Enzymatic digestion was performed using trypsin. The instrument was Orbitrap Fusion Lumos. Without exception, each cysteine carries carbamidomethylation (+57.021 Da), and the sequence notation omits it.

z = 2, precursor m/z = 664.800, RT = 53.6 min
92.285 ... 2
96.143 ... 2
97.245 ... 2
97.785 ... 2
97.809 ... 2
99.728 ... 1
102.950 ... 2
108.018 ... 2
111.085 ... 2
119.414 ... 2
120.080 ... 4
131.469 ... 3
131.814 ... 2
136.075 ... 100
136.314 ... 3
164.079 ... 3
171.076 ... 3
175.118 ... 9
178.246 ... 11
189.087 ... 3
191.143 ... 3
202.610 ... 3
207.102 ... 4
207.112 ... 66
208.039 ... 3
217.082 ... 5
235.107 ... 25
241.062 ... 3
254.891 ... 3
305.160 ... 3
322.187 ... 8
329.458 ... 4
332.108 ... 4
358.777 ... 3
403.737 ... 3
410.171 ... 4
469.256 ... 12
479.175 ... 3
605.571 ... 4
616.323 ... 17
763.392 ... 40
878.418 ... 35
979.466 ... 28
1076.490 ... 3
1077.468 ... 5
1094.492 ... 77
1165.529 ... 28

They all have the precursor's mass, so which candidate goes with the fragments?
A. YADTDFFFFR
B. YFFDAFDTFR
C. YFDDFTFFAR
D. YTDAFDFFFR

Selected: A, YADTDFFFFR.

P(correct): 99%
Peak assignments:
175.118  y1
322.187  y2
469.256  y3
616.323  y4
763.392  y5
878.418  y6
979.466  y7
1094.492  y8
1165.529  y9
235.107  b2
305.160  y2-17
1076.490  y8-18
1077.468  y8-17
207.112  a2
189.087  int DT-28
217.082  int DT
332.108  int DTD
410.171  int DFF
479.175  int DTDF
120.080  imm F
136.075  imm Y